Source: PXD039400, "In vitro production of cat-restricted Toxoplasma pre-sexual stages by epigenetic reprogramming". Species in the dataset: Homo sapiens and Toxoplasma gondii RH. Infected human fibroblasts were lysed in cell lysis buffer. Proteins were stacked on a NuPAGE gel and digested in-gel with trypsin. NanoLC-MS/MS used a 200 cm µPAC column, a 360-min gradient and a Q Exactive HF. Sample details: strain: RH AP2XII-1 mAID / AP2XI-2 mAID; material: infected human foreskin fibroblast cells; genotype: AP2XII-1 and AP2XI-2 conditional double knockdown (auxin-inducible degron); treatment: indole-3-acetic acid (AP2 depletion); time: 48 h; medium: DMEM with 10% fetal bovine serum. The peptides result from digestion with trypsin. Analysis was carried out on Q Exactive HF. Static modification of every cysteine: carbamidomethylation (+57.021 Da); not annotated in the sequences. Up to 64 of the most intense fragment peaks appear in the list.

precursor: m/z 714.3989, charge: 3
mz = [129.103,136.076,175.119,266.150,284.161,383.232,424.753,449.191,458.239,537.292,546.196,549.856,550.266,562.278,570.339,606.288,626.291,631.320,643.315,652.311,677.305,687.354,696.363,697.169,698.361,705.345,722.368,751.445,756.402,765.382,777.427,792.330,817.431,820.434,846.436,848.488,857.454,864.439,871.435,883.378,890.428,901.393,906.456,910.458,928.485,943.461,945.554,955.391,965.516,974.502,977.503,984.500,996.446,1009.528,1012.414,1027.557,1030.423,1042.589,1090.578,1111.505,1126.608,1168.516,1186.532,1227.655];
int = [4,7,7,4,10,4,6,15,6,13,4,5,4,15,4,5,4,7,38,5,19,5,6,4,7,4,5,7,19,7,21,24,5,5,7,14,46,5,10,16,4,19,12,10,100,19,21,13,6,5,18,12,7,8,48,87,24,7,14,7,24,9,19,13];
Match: LGRDSGKVTTVVATLGQGPER (prob. 0.90)
PTMs: none
Theoretical neutral mass: 2140.1600 Da
Precursor mass error: +6.9 ppm
Protein's organism: Homo sapiens
Residues the ladder does not order: L1-T9, G16-Q17, G18-E20
Annotation: 175.119 y1, 458.239 y4, 626.291 y6-NH3, 643.315 y6, 756.402 y7, 857.454 y8, 910.458 y9-H2O, 928.485 y9, 977.503 y19-NH3(2+), 1009.528 y10-H2O, 1027.557 y10, 1126.608 y11, 1227.655 y12
Likely co-fragmented peptide: EEEERLDEVGYDDIGGCR/3 at m/z 714.31, with 449.191 y4, 562.278 y5, 677.305 y6, 792.330 y7, 901.393 b7, 955.391 y8, 1012.414 y9, 1186.532 b10